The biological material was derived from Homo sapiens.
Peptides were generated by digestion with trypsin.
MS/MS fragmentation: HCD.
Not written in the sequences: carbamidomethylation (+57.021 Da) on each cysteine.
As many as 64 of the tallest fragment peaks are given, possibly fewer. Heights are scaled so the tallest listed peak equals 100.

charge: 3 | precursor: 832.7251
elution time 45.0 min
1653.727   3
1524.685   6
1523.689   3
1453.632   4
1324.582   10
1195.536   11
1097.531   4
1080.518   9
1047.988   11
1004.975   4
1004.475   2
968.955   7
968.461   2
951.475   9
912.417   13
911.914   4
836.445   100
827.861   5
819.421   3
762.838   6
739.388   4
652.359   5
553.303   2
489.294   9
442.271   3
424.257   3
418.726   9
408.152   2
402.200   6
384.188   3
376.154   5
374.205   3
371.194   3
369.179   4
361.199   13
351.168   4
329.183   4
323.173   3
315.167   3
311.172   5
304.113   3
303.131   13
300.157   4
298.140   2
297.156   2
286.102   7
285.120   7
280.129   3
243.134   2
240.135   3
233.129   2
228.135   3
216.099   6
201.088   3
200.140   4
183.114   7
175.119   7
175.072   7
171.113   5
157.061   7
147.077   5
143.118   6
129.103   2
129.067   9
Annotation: 143.118 -> int(LG-CO), 147.077 -> a2, 157.061 -> b2-H2O, 171.113 -> int(LG), 175.072 -> b2, 175.119 -> y1, 200.140 -> int(QV-CO), 201.088 -> int(EA), 216.099 -> int(SQ), 228.135 -> int(QV), 243.134 -> int(LE), 285.120 -> b3-H2O, 286.102 -> b3-NH3, 297.156 -> int(SQV-H2O), 300.157 -> int(GLE), 303.131 -> b3, 315.167 -> int(SQV), 329.183 -> int(SALG), 361.199 -> y2, 371.194 -> int(GLEA), 374.205 -> a4, 384.188 -> b4-H2O, 402.200 -> b4, 418.726 -> y6(2+), 489.294 -> y3, 652.359 -> y4, 739.388 -> y5, 762.838 -> y12(2+), 819.421 -> y6-NH3, 836.445 -> y6, 912.417 -> y15(2+), 951.475 -> y7, 968.955 -> y16(2+), 1004.475 -> y17(2+), 1004.975 -> y17(2+) isotope, 1047.988 -> y18(2+), 1080.518 -> y8, 1097.531 -> y19(2+), 1195.536 -> y9, 1324.582 -> y10, 1453.632 -> y11, 1653.727 -> y13
Peptide call: SSQVSALGLEAQ(+0.98)EDEDPSYKWR
Probability: 0.99
Calculated monoisotopic mass: 2495.1452 Da | Bonds covered: 19 of 21 | Precursor neutral mass: 2495.153 Da | Residues the ladder does not order: G8-L9